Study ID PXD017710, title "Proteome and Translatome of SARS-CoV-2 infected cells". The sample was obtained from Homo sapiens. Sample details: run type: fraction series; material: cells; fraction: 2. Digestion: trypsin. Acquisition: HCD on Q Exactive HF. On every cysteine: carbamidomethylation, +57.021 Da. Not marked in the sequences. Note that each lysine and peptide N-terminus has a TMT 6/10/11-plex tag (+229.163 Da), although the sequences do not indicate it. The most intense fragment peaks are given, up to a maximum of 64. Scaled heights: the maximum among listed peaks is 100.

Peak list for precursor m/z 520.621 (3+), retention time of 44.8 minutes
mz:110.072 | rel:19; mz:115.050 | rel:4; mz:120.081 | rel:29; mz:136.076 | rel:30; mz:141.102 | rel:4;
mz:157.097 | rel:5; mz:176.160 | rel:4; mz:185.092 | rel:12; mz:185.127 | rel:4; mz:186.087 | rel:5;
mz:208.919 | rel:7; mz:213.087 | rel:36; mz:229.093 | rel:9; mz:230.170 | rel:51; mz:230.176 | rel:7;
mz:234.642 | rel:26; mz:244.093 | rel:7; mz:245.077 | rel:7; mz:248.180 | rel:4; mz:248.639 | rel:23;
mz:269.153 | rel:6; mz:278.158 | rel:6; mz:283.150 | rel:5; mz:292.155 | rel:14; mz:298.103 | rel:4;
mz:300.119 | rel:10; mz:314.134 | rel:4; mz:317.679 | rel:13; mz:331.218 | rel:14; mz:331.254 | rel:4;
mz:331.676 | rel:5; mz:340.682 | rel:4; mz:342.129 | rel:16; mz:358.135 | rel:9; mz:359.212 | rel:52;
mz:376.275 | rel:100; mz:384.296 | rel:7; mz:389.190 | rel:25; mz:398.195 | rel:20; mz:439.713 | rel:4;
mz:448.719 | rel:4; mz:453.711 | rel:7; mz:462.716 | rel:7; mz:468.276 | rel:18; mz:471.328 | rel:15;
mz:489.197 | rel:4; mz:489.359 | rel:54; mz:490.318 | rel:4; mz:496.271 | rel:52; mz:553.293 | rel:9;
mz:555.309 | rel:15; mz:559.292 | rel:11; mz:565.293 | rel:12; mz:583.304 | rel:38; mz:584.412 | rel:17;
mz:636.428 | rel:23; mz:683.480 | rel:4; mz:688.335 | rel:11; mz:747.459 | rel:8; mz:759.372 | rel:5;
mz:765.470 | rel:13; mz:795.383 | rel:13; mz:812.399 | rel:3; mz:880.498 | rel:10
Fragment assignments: 376.275 y1 +K; 489.359 y2 +I; 636.428 y3 +F; 765.470 y4 +E; 880.498 y5 +D; 359.212 b1 +E; 496.271 b2 +H; 248.639 b2++; 583.304 b3 +S; 292.155 b3++; 340.682 b4++ +P; 795.383 b5 +D; 398.195 b5++; 462.716 b6++ +E; 747.459 y4-H2O; 565.293 b3-H2O; 283.150 b3-H2O++; 331.676 b4-H2O++; 389.190 b5-H2O++; 453.711 b6-H2O++; 331.218 a1; 468.276 a2; 555.309 a3; 157.097 internal SP-CO; 185.092 internal SP; 213.087 internal PD; 245.077 internal DE; 300.119 internal SPD; 342.129 internal PDE; 489.197 internal PDEF; 110.072 immonium H; 120.081 immonium F; 230.170 whole tag
Top hit: EHSPDEFIK, probability 0.99
Share of listed intensity explained: 74%; Bond coverage: 8 of 8; Protein's organism: Homo sapiens